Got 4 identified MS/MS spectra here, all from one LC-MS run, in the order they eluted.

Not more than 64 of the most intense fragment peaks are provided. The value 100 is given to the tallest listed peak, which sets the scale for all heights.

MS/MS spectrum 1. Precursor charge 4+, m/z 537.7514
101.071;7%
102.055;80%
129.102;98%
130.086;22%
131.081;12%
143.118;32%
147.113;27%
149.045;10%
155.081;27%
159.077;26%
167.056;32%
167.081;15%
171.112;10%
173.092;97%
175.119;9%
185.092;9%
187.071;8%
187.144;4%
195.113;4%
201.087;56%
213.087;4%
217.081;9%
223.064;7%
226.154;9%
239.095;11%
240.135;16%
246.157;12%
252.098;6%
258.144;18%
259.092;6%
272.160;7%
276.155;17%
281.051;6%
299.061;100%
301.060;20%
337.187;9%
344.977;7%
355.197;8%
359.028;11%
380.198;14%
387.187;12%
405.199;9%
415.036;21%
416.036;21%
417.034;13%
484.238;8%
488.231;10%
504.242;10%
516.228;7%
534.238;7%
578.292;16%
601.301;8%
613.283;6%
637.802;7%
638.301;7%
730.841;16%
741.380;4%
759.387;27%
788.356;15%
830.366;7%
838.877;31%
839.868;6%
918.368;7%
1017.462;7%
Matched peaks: 147.11 y1+ | 276.16 y2+ | 405.20 y3+ | 534.24 y4+ | 759.39 y6+ | 380.20 y6++ | 730.84 y12++ | 788.36 y13++ | 838.88 y14++ | 201.09 b2+ | 129.10 y1-H2O+ | 130.09 y1-NH3+ | 258.14 y2-H2O+ | 387.19 y3-H2O+ | 516.23 y4-H2O+ | 741.38 y6-H2O+ | 830.37 y14-NH3++ | 173.09 a2+ | 272.16 internal-TGL | 337.19 internal-EPK-H2O | 355.20 internal-EPK | 484.24 internal-KEEP | 613.28 internal-PKEEE | 102.06 E immonium
Best match: AETGLTDGEEKEEPKEEEK
Match confidence: 0.99
Also possible: none in contention
Error: +0.5 ppm | From protein: Synaptotagmin-1 (SYT1, P21579) | Species: Homo sapiens | Measured neutral mass: 2146.976 Da

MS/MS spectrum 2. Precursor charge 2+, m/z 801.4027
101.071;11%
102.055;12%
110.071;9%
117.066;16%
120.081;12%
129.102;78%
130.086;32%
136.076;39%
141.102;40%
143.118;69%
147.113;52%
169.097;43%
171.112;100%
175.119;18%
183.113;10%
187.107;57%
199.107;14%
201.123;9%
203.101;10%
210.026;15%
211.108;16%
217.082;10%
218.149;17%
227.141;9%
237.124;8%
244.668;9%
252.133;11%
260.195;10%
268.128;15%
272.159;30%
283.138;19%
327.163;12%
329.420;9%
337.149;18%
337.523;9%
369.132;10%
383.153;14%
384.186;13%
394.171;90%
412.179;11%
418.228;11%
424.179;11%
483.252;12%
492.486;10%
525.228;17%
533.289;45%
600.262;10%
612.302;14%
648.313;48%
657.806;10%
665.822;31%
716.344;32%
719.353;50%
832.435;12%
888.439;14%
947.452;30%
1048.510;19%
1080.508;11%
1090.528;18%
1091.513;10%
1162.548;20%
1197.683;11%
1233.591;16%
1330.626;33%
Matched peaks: 147.11 y1+ | 260.20 y2+ | 533.29 y5+ | 648.31 y6+ | 719.35 y7+ | 832.44 y8+ | 947.45 y9+ | 1048.51 y10+ | 1162.55 y11+ | 1233.59 y12+ | 1330.63 y13+ | 665.82 y13++ | 716.34 y14++ | 171.11 b2+ | 272.16 b3+ | 129.10 y1-H2O+ | 130.09 y1-NH3+ | 143.12 a2+ | 141.10 internal-PA-CO | 169.10 internal-PA | 183.11 internal-VT-H2O | 199.11 internal-TP | 201.12 internal-VT | 217.08 internal-TD | 283.14 internal-PAN | 384.19 internal-TPAN
Best match: AVTPANTDLAN[+0.9840]SDALK
Match confidence: 0.99
Also possible: none in contention
Error: -2.2 ppm | From protein: Dynamin-3 (DNM3, Q9UQ16) | Species: Homo sapiens | Measured neutral mass: 1600.791 Da

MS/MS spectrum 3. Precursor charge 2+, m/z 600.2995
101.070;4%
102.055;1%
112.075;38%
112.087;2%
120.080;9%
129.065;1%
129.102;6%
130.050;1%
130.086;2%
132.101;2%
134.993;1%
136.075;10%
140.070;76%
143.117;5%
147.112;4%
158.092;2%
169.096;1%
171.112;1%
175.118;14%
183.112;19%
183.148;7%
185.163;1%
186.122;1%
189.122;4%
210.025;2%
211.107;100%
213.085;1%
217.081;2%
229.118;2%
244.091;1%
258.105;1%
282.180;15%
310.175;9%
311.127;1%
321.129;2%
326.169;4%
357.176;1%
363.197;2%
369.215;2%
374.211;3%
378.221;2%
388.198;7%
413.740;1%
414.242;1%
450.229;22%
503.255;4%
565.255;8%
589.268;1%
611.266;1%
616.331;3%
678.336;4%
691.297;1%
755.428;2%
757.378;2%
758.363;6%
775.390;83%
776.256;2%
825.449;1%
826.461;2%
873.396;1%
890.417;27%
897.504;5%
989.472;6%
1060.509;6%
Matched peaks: 175.12 y1+ | 363.20 y3+ | 450.23 y4+ | 565.26 y5+ | 678.34 y6+ | 775.39 y7+ | 388.20 y7++ | 890.42 y8+ | 140.07 b1+ | 211.11 b2+ | 310.18 b3+ | 158.09 y1-NH3+ | 757.38 y7-H2O+ | 758.36 y7-NH3+ | 873.40 y8-NH3+ | 112.08 a1+ | 183.11 a2+ | 282.18 a3+ | 143.12 internal-AV-CO | 171.11 internal-AV | 213.09 internal-DP | 229.12 internal-LD | 326.17 internal-DPL | 112.09 R-NH3 immonium
Best match: [+42.0106]-PAVDPLDSTSR
Match confidence: 0.99
Also possible: none in contention
Error: +1.2 ppm | From protein: ATP synthase F(1) complex subunit beta, mitochondrial (ATP5F1B, P06576) | Species: Homo sapiens | Measured neutral mass: 1198.584 Da

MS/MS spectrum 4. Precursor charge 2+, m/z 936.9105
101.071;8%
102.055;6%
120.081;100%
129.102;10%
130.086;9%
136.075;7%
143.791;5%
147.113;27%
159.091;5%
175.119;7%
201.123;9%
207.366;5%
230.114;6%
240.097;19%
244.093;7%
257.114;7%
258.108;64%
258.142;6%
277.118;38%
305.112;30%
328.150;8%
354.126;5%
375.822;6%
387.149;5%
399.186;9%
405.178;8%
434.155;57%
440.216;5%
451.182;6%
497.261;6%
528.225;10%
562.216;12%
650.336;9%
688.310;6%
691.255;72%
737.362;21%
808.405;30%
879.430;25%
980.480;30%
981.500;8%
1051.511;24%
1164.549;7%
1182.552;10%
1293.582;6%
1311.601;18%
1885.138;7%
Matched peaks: 147.11 y1+ | 650.34 y6+ | 737.36 y7+ | 808.41 y8+ | 879.43 y9+ | 440.22 y9++ | 980.48 y10+ | 1051.51 y11+ | 1182.55 y12+ | 1311.60 y13+ | 305.11 b2+ | 434.16 b3+ | 562.22 b4+ | 691.26 b5+ | 129.10 y1-H2O+ | 130.09 y1-NH3+ | 258.14 y2-H2O+ | 1164.55 y12-H2O+ | 1293.58 y13-H2O+ | 277.12 a2+ | 201.12 internal-SL | 230.11 internal-AAS | 240.10 internal-EQ-H2O | 258.11 internal-EQ | 387.15 internal-EQE | 405.18 internal-FEQ | 101.07 Q immonium | 102.06 E immonium | 120.08 F immonium
Best match: [+42.0106]-DFEQEMATAASSSSLEK
Match confidence: 0.99
Also possible: none in contention
Error: -1.6 ppm | Measured neutral mass: 1871.806 Da

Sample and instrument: The specimen is from Homo sapiens. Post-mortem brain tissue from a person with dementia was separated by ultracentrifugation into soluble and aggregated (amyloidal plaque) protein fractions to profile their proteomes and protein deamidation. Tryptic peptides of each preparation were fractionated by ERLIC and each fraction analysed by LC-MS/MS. Recorded for this sample: run type: fraction series; material: post-mortem brain tissue; clinical group: dementia; fraction: ERLIC fraction 16. Ion dissociation was performed by HCD.